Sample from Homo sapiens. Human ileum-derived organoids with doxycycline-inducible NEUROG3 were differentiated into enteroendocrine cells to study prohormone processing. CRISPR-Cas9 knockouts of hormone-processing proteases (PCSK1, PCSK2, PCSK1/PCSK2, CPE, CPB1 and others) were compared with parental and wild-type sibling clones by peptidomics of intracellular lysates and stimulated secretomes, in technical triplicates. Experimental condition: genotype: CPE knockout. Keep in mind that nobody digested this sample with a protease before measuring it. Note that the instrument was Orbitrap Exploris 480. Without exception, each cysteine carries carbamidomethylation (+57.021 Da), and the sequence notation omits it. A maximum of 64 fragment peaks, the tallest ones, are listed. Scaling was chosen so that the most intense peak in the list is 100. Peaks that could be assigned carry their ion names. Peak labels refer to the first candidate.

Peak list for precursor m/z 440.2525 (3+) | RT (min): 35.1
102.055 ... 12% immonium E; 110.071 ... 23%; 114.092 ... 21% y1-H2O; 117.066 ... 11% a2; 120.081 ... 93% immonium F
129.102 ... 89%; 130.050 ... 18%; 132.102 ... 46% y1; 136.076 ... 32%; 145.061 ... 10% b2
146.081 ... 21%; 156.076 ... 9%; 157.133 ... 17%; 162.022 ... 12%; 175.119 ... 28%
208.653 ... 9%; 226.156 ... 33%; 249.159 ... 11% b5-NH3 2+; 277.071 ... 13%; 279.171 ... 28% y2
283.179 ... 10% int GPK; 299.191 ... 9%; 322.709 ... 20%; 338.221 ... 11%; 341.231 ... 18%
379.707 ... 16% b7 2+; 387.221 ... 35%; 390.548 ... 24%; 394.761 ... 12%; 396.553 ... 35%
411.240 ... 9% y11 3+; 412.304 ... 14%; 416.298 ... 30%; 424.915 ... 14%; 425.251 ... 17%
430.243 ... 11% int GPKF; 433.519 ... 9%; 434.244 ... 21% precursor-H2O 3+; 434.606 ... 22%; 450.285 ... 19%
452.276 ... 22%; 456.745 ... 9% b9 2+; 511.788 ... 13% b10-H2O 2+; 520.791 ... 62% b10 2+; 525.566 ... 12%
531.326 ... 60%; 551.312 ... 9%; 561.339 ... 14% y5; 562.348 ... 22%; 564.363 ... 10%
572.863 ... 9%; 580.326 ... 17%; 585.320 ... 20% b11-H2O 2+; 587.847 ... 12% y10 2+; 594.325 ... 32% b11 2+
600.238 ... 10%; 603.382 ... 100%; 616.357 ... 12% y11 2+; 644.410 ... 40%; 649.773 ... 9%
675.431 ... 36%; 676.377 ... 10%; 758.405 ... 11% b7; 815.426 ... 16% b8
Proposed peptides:
- SGKKLEDGPKFL [0.99]
PTMs: none
Elemental formula: C60H99N15O18
Explained intensity: 34%
Bonds covered: 7 of 11
Neutral mass: 1317.736 Da
Order taken from the database: K3-D7